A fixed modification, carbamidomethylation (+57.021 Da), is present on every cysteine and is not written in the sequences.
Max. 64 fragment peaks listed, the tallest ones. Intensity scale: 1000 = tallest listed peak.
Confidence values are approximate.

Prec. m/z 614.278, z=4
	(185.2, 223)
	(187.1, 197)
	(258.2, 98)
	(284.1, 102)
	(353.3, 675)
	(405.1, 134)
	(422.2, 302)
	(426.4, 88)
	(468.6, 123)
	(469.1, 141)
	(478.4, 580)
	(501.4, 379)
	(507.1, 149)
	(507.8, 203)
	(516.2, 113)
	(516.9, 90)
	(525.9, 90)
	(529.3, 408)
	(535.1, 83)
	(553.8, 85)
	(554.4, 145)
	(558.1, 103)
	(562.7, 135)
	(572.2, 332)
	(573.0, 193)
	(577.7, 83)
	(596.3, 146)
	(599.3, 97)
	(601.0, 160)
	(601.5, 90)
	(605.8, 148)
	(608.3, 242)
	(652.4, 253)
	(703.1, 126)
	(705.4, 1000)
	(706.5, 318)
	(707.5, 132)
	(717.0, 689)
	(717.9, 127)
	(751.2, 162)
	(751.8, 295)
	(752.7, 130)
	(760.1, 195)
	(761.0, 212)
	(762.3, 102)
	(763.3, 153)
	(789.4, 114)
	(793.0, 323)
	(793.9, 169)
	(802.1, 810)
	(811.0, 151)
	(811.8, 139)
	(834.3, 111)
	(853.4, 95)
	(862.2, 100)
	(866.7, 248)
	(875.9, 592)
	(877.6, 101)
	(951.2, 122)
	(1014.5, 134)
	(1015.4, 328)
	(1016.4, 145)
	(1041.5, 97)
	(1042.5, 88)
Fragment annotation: y3+ +FQK (422.2), y4+ +W (608.3), y5+ +P (705.4), y5++ (353.3), y6+ +E (834.3), y12++ (789.4), b9+ (1014.5), b9++ (507.8), b10++ +E (572.2), b11++ +C (652.4), b12++ +E (717.0), b12+++ (478.4), b14++ +ST (811.0), b8+ or y14-H2O++ (877.6), y5+ isotope (706.5)
Proposed peptides:
  AERPQTGHHECESTEPWFQK, 99%
Formula: C105H152N32O35S
Theoretical neutral mass: 2453.0819 Da
Share of listed intensity explained: 37%
From protein: Protein Shroom2 (Shroom2, A2ALU4)
Position in protein: 860-879

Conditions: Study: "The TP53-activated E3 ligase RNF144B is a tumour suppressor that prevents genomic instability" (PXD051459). The sample analysed here came from Mus musculus. Experimental condition: material: oncogene-expressing (E1A, HRas G12V) mouse embryonic fibroblasts; genotype: control shRNA (Renilla); medium: DMEM with 10% FBS. Cleavage enzyme: trypsin. The instrument was Orbitrap Eclipse, and the fragmentation method was HCD. Fragment tolerance: 0.5 m/z.